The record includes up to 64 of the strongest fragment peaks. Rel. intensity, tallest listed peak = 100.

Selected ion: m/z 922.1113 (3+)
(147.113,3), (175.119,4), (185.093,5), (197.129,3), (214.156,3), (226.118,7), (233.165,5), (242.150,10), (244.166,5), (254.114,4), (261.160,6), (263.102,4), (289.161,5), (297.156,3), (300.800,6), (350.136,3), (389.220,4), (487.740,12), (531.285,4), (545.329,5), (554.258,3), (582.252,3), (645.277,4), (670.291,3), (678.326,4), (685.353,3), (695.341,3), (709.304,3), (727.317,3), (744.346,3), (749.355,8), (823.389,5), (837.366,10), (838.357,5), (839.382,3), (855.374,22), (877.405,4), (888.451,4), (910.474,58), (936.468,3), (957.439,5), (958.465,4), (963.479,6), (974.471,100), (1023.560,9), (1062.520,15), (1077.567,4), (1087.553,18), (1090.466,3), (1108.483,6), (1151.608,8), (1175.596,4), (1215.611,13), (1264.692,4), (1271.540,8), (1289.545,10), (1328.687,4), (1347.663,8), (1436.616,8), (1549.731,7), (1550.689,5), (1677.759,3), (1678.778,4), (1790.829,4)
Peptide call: EQQHFGQPSSYFLQLPQAM(+15.99)ELNR
How sure: near certain
Chemical formula: C122H182N34O38S | Theoretical neutral mass: 2763.3075 Da | Precursor error: +1.7 ppm | Intensity explained: 79% | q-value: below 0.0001 | From protein: Kynurenine--oxoglutarate transaminase 1 (Kyat1, Q08415) | Protein positions: 295-317 | Species: Rattus norvegicus | Observed mass: 2763.312 Da
Labelled peaks: 974.471 is y8, 910.474 is y8-CH4SO, 855.374 is b7, 1087.553 is y9, 1215.611 is y10, 487.740 is y8++, 1289.545 is b11, 242.150 is int. LQ, 837.366 is b7-H2O, 1023.560 is y9-CH4SO, 1271.540 is b11-H2O, 1151.608 is y10-CH4SO, 749.355 is y6, 1436.616 is b12, 1549.731 is b13, 226.118 is int. QP, 1108.483 is b10-H2O, 261.160 is int. FL, 185.093 is int. PS, 957.439 is y8-NH3, 233.165 is int. FL-CO, 289.161 is y2, 838.357 is b7-NH3, 1790.829 is b15, 389.220 is int. FLQ, 1328.687 is y11, 531.285 is y4, 1264.692 is y11-CH4SO, 678.326 is y5, 645.277 is b11++, 175.119 is y1, 877.405 is y7, 214.156 is int. LQ-CO, 1677.759 is b14, 297.156 is int. PQA, 582.252 is int. PSSYF, 695.341 is int. PSSYFL, 670.291 is b5, 839.382 is b14++, 709.304 is b6-H2O, 727.317 is b6

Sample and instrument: Source species: Rattus norvegicus. Sample details: strain: Sprague-Dawley; material: liver; treatment: none (standard diet alone); dose: 0 mg/kg body weight; medium: standard diet; time: 12 weeks. Digest: trypsin. Which instrument and fragmentation? Q Exactive and HCD.